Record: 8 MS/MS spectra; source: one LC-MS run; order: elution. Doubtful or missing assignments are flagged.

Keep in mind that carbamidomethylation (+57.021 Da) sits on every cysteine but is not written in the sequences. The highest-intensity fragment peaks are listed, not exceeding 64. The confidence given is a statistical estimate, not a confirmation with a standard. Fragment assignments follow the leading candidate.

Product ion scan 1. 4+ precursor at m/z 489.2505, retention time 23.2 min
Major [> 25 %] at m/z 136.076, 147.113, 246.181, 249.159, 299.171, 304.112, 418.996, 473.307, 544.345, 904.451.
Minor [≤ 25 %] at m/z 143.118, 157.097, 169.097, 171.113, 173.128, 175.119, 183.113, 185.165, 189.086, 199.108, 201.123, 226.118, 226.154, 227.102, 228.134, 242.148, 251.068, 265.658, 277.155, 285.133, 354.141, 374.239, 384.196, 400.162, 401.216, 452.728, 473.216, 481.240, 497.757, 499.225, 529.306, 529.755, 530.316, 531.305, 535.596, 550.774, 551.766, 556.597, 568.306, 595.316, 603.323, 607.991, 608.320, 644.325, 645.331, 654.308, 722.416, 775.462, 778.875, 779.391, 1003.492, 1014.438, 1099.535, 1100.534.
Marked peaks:
y1+ 175.119
b2-NH3+ 183.113
b4-NH3++ 199.108
y7++ 473.216
y8-CH4SO++ 497.757
y8++ 529.755
b6+ 568.306
b8-NH3+ 779.391
Possible identities:
1. AKDVPGVEVLM[Oxidation]EQHQTR picked at isotope +1 [low]

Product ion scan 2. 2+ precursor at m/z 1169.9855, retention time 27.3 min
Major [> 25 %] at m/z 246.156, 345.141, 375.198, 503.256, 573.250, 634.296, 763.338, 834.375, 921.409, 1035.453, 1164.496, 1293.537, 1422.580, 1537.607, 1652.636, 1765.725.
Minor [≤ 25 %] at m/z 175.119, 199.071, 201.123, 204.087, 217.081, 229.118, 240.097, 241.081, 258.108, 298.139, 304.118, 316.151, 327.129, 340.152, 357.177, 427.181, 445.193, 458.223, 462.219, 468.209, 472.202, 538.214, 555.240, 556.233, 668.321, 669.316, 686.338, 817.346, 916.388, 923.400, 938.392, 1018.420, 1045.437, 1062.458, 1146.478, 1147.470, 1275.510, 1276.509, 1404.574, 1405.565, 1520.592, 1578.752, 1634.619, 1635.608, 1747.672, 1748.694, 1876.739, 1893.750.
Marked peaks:
y1+ 175.119
int(SE-H2O) 199.071
a2+ 201.123
int(SE) 217.081
b2+ 229.118
int(EQ-H2O) 240.097
y2+ 246.156
int(EQ) 258.108
b3-H2O+ 298.139
b3+ 316.151
int(SEQ-H2O) 327.129
int(SEQ) 345.141
int(QLD) 357.177
y3+ 375.198
b4-H2O+ 427.181
b4+ 445.193
int(LSEQ) 458.223
int(QLDD) 472.202
y4+ 503.256
b5-H2O+ 555.240
b5+ 573.250
y5+ 634.296
b6-H2O+ 668.321
b6-NH3+ 669.316
b6+ 686.338
y6+ 763.338
y7-NH3+ 817.346
y7+ 834.375
b8+ 916.388
y8+ 921.409
y16-H2O++ 938.392
y9-NH3+ 1018.420
y9+ 1035.453
b9+ 1045.437
y10-H2O+ 1146.478
y10-NH3+ 1147.470
y10+ 1164.496
y11-NH3+ 1276.509
y11+ 1293.537
y12-H2O+ 1404.574
y12-NH3+ 1405.565
y12+ 1422.580
y13-NH3+ 1520.592
y13+ 1537.607
y14-H2O+ 1634.619
y14-NH3+ 1635.608
y14+ 1652.636
y15-NH3+ 1748.694
y15+ 1765.725
y16-NH3+ 1876.739
Possible identities:
1. DLSEQLDDEEENSAEMQEAR picked at isotope +1 [high]
PTMs: none; Chemical formula: C91H144N26O44S; Matched intensity: 90%; Order not fixed by the main ion series: D1-L2

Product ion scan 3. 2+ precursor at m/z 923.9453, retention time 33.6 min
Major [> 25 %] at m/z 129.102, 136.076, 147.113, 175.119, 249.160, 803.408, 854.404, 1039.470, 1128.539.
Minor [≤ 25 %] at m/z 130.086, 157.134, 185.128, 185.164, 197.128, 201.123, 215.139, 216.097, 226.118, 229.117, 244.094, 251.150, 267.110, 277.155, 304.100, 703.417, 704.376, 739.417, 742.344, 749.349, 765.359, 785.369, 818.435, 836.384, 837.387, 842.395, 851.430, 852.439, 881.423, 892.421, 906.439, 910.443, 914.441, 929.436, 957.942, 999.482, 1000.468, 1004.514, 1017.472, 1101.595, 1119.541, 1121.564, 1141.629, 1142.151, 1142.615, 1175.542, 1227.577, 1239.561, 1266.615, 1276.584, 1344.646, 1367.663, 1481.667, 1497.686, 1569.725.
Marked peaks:
y1-H2O+ 129.102
y1-NH3+ 130.086
imm Y 136.076
y1+ 147.113
a2+ 249.160
b2+ 277.155
y6+ 703.417
y13++ 785.369
y7+ 818.435
prec-H2O++ 914.441
y8+ 1004.514
y9+ 1119.541
y10+ 1266.615
y11+ 1367.663
y13+ 1569.725
Possible identities:
1. YLSDTFDWDVTEARK picked at isotope +1 [fairly high]
PTMs: none; Chemical formula: C83H120N20O28; Matched intensity: 33%; Order not fixed by the main ion series: Y1-L2, S3-D4, V10-R14

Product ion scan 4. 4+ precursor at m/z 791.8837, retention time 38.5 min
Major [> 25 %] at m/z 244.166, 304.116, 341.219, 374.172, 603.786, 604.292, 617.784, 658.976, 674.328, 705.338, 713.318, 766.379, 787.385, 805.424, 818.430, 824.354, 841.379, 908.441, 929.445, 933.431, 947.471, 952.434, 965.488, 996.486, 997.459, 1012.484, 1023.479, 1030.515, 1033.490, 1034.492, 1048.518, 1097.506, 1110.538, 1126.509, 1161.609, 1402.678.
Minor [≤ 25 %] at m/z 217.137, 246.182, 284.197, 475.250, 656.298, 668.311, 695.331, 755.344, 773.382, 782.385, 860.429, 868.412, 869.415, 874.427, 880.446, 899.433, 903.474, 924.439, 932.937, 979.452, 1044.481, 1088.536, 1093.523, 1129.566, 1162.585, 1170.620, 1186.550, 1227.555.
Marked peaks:
y4+ 475.250
y5+ 604.292
b10++ 617.784
b11++ 674.328
y6+ 705.338
b13++ 773.382
b20+++ 782.385
y7+ 818.430
y16-H2O++ 899.433
y16++ 908.441
b16-NH3++ 924.439
y8-H2O+ 929.445
b16++ 932.937
b16++ iso1 933.431
y8+ 947.471
y9-H2O+ 1030.515
y9+ 1048.518
b9+ 1097.506
y10+ 1161.609
Possible identities:
1. KMDEYVAM[Oxidation]LHLPTFDGHLTELTEEQAK picked at isotope +2 [low]
2. KM[Oxidation]DEYVAMLHLPTFDGHLTELTEEQAK picked at isotope +2 [very low]
The site of the modification is ambiguous.

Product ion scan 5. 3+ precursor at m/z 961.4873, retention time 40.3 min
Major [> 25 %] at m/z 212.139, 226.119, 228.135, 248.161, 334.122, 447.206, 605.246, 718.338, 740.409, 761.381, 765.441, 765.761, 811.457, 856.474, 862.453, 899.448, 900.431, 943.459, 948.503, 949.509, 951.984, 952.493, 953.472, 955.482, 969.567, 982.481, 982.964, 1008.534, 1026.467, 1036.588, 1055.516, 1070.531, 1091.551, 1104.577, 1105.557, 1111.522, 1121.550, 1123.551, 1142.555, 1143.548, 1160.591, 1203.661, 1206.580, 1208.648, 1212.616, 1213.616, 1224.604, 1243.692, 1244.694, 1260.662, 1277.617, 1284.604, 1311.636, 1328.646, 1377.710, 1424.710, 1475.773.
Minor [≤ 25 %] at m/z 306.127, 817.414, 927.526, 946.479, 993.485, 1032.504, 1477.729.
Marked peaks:
y2+ 248.161
b7+ 856.474
b8+ 969.567
y8+ 1008.534
y9-H2O+ 1105.557
y9+ 1123.551
y19++ 1142.555
y10-H2O+ 1206.580
b10+ 1213.616
y10+ 1224.604
y11+ 1311.636
b11+ 1328.646
y12+ 1424.710
Possible identities:
1. KLQINCVIEDDKISTDFLEEEITK picked at isotope +2 [fairly high]
PTMs: only the fixed ones; Chemical formula: C125H206N30O45S; Matched intensity: 23%; Order not fixed by the main ion series: K1-N5, C6-V7, E9-D10, F17-I22, T23-K24

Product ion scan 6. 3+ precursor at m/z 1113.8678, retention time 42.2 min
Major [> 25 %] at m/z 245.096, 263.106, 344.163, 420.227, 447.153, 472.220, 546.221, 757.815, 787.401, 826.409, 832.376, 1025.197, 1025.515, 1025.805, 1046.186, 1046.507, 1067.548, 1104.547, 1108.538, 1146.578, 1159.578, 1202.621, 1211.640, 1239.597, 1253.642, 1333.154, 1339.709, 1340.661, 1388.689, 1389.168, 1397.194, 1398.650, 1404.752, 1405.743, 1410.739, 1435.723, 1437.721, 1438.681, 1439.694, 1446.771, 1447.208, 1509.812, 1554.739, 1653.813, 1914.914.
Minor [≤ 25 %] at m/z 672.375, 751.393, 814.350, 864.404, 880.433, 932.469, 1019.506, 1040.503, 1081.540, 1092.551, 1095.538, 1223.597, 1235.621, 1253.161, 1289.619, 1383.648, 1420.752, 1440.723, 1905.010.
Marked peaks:
int(PM[Oxidation]V) 344.163
y3+ 420.227
b4+ 447.153
int(PM[Oxidation]VQ) 472.220
b5+ 546.221
y20++ 1081.540
y22++ 1202.621
y10+ 1211.640
y23++ 1253.161
y24++ 1333.154
y12+ 1339.709
y25-NH3++ 1388.689
y25++ 1397.194
y13+ 1410.739
y26-H2O++ 1437.721
y14+ 1509.812
Possible identities:
1. SDPM[Oxidation]VQCTIEESGEHIVAGAGELHLEICLK picked at isotope +1 [fairly high]
2. SDP[Oxidation]MVQCTIEESGEHIVAGAGELHLEICLK picked at isotope +1 [very low]
The site of the modification is ambiguous.
PTMs: oxidation on M4; Chemical formula: C140H228N38O50S3; Matched intensity: 29%; Order not fixed by the main ion series: S1-M4, I9-E10, E11-I16, G19-A20, G21-I27, C28-K30

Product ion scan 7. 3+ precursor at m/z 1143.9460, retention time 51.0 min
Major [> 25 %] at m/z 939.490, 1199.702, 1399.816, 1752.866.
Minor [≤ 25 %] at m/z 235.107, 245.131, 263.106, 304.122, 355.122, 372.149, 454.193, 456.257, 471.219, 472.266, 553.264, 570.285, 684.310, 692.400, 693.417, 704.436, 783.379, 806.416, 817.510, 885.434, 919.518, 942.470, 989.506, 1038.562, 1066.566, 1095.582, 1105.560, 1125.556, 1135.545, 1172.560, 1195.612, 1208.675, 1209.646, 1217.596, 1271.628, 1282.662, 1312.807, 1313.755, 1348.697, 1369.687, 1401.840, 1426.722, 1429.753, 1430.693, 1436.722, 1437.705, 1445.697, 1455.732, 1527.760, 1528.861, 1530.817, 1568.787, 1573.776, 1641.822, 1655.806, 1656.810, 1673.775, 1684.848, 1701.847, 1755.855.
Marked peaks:
b3-NH3+ 355.122
b3+ 372.149
b4-NH3+ 454.193
b4+ 471.219
b5-NH3+ 553.264
b5+ 570.285
y6+ 704.436
y7+ 817.510
b16-NH3++ 885.434
y11+ 1199.702
y12+ 1312.807
y13+ 1399.816
y26++ 1429.753
b13+ 1445.697
y14+ 1528.861
b15-NH3+ 1655.806
b15-NH3+ iso1 1656.810
Possible identities:
1. QDQVVYTGPVKDDINNLESIGPEVITTLTIR picked at isotope +2 [fairly high]
PTMs: none; Chemical formula: C150H247N39O52; Matched intensity: 36%; Order not fixed by the main ion series: Q1-Q3, Y6-D13, I14-L17, G21-V24, T26-R31

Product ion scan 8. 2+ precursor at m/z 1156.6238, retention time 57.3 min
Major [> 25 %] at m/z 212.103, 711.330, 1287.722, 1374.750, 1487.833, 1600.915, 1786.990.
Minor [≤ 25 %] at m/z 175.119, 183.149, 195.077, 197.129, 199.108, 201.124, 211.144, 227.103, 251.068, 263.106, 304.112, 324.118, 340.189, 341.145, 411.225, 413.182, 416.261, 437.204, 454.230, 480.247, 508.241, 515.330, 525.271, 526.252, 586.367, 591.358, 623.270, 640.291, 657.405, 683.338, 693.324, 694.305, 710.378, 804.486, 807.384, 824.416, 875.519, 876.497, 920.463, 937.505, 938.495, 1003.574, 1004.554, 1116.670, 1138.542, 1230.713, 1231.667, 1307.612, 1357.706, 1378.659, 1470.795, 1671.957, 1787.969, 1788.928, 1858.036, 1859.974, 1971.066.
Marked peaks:
y1+ 175.119
b2-NH3+ 195.077
int(PE-CO) 199.108
int(LS) 201.124
b2+ 212.103
int(PE) 227.103
b3-NH3+ 324.118
int(PEL) 340.189
b3+ 341.145
int(PELA) 411.225
y3+ 416.261
b4-NH3+ 437.204
b4+ 454.230
b5-NH3+ 508.241
y4+ 515.330
b5+ 525.271
int(PELAD) 526.252
y5+ 586.367
b6-NH3+ 623.270
b6+ 640.291
y6+ 657.405
a7+ 683.338
b7-H2O+ 693.324
b7-NH3+ 694.305
b7+ 711.330
y7+ 804.486
b8-NH3+ 807.384
b8+ 824.416
y8+ 875.519
b9-NH3+ 920.463
b9+ 937.505
y9+ 1003.574
y10+ 1116.670
y11+ 1230.713
y12+ 1287.722
y13-NH3+ 1357.706
y13+ 1374.750
y14-NH3+ 1470.795
y14+ 1487.833
y15+ 1600.915
y16+ 1671.957
y17+ 1786.990
y18+ 1858.036
Possible identities:
1. NPELADALLSGNLQAFAAVLQR picked at isotope +1 [high]
PTMs: none; Chemical formula: C102H167N29O32; Matched intensity: 80%; Order not fixed by the main ion series: N1-P2, L20-Q21

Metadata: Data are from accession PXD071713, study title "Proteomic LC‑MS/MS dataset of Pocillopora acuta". The specimen is from Pocillopora acuta. Conditions of this sample: material: whole larvae (pool of 10); time: stage 4 settler. The digesting enzyme was trypsin. For these measurements the instrument was Q Exactive HF and fragmentation was done by HCD.